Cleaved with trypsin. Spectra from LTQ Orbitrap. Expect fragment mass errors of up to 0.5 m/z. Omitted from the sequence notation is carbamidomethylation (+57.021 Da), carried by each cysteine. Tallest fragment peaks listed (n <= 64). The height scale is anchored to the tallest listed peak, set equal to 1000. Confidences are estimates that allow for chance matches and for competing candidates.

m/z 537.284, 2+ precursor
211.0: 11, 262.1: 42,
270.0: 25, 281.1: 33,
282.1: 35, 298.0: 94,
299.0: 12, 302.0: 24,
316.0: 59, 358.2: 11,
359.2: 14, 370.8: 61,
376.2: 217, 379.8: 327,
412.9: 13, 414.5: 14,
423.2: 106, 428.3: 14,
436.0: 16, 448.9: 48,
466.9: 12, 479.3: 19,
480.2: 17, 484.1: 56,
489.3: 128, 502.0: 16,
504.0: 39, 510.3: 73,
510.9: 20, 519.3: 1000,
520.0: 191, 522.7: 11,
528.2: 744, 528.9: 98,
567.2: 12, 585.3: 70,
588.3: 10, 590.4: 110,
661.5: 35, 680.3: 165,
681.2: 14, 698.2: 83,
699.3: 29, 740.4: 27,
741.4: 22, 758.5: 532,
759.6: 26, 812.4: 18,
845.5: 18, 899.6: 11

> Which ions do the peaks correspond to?
  262.1 y2 +SR
  519.3 y5 +SGL
  590.4 y6 +A
  661.5 y7 +A
  758.5 y8 +P
  379.8 y8(2+)
  316.0 b3 +(ac)-MAA
  484.1 b5 +PA
  740.4 y8-18
  370.8 y8-18(2+)
  298.0 b3-18
  528.2 p-18(2+)
  759.6 y8 iso1

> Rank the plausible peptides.
#1 (ac)-MAAPAASGLSR (prob. 99%)